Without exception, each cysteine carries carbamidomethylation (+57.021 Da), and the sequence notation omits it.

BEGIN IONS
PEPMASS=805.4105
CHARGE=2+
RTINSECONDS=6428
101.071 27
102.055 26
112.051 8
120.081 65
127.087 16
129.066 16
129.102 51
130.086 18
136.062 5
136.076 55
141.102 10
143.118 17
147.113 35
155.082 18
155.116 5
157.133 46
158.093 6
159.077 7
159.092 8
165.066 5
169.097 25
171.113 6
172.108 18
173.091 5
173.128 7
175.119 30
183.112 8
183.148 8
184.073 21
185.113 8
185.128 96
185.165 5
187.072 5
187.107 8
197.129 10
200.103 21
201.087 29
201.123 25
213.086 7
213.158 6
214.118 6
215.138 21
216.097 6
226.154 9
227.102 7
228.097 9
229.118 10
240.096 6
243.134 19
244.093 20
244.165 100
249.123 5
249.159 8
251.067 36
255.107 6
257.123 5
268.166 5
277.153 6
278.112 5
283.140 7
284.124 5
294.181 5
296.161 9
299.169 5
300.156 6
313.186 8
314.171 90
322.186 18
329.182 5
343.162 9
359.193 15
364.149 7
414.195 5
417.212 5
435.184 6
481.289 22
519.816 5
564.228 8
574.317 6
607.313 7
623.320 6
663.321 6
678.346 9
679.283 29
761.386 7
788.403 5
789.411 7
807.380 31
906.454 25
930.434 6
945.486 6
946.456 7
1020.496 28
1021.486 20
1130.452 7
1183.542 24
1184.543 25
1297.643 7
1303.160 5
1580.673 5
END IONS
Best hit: LAELYNVEATFDPK (99%)
PTMs: none
Calculated mass: 1608.8035 Da
Precursor error: +1.8 ppm
Backbone bonds with an ion: 10 of 13
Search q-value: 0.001
Protein: Glutamine synthetase (D9Q98_006141, A0A9D4Z125)
Residues: 252-265
Taxon: Chlorella vulgaris
Fragment ions: 244.165 y2, 185.128 b2, 314.171 b3, 120.081 F immonium, 136.076 Y immonium, 129.102 y1-H2O, 157.133 a2, 147.113 y1, 807.380 y7, 201.087 internal AE, 1020.496 y9, 102.055 E immonium, 201.123 internal VE-CO, 906.454 y8, 215.138 internal EL-CO, 243.134 internal EL, 130.086 y1-NH3, 155.082 internal AT-H2O, 359.193 y3, 229.118 internal VE, 343.162 internal NVE, 226.154 y2-H2O, 678.346 y6, 296.161 b3-H2O, 249.159 internal LY-CO, 607.313 y5, 364.149 internal TFD, 213.086 internal DP, 435.184 internal ATFD, 277.153 internal LY, 300.156 internal VEA, 214.118 internal NV, 414.195 internal NVEA, 278.112 internal YN, 173.091 internal AT, 249.123 internal TF

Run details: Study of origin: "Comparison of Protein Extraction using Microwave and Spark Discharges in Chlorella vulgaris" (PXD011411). The sample derives from Chlorella vulgaris. Pellets bead-homogenised in TRIS/NaCl/TCEP buffer with CHAPS rinse; acetone precipitation, TCEP reduction, iodoacetamide alkylation, trypsin digestion, C18 stage-tip desalting; nano-LC reversed-phase C18 245 min gradient on Q Exactive, DDA Top10 HCD, label-free. Digestion: trypsin. The fragmentation method was HCD, and the measurements were made on Q Exactive.